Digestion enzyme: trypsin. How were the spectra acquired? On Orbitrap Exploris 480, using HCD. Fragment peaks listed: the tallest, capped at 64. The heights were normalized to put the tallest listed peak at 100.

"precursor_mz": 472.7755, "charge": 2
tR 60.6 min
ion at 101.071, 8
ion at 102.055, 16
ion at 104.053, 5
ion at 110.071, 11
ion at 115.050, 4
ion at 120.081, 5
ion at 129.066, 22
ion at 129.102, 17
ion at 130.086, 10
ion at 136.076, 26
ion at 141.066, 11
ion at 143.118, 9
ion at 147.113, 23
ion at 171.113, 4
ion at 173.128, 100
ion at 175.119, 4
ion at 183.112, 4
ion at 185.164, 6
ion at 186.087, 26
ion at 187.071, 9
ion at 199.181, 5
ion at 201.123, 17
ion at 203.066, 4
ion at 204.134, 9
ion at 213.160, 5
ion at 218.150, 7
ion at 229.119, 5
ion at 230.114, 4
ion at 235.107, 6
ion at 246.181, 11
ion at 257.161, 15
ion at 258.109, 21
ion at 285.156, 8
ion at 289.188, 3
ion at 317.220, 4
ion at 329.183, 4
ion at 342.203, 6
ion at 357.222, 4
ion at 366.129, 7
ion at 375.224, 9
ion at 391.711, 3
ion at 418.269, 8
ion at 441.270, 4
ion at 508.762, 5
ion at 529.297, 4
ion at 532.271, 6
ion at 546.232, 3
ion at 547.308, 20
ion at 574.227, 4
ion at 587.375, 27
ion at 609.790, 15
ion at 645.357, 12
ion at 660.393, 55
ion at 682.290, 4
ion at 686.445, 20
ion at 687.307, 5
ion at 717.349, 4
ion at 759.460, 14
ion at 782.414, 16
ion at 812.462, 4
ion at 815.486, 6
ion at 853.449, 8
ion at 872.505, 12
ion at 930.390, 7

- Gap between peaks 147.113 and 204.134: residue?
  The peaks are 57.021 apart, matching glycine (G) with residue mass 57.021.

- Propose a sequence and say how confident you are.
  #1 GGAVLETLGK - 99%

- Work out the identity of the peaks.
  Imm-E = 102.055, b2 = 115.050, y1-H2O = 129.102, y1-NH3 = 130.086, y1 = 147.113, b3 = 186.087, y2 = 204.134, a4 = 257.161, b4 = 285.156, y3 = 317.220, internal-VLE = 342.203, y4 = 418.269, y5-H2O = 529.297, y5 = 547.308, y6 = 660.393, y7 = 759.460
Probable second peptide in the scan: AGEVLVEVK/2 at m/z 472.28, with b2 = 129.066, y2 = 246.181, b3 = 258.109, y3 = 375.224, y5 = 587.375, y6 = 686.445, y7 = 815.486, y8 = 872.505